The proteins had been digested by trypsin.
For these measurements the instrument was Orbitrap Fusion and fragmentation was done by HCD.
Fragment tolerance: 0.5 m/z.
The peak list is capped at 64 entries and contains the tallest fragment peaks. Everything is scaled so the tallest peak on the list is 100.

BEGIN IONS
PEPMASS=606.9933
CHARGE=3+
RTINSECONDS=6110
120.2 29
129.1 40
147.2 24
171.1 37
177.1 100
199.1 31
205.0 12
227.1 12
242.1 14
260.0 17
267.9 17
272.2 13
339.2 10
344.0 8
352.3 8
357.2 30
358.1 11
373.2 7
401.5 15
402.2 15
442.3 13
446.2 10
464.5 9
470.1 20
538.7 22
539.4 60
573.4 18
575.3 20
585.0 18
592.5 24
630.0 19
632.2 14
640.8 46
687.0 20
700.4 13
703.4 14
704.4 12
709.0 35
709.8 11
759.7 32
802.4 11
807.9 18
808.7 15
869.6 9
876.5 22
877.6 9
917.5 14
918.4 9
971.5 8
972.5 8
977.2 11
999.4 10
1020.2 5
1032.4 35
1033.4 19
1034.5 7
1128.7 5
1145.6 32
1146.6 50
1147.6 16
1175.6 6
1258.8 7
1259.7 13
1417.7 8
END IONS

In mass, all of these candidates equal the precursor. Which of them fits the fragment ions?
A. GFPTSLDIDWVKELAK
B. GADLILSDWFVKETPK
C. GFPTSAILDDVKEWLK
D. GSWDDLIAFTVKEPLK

GFPTSAILDDVKEWLK (C).

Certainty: 99%
Fragment assignments:
y1 147.2
y2 260.0
y3 446.2
y4 575.3
y5 703.4
y5(2+) 352.3
y6 802.4
y7 917.5
y8 1032.4
y9 1145.6
y9(2+) 573.4
y10 1258.8
y10(2+) 630.0
y12(2+) 709.0
y13(2+) 759.7
y14(2+) 807.9
y14(3+) 539.4
b2 205.0
y1-H2O 129.1
y2-H2O 242.1
y9-NH3 1128.7
a2 177.1
Imm-F 120.2
y7 iso1 918.4
y8 iso1 1033.4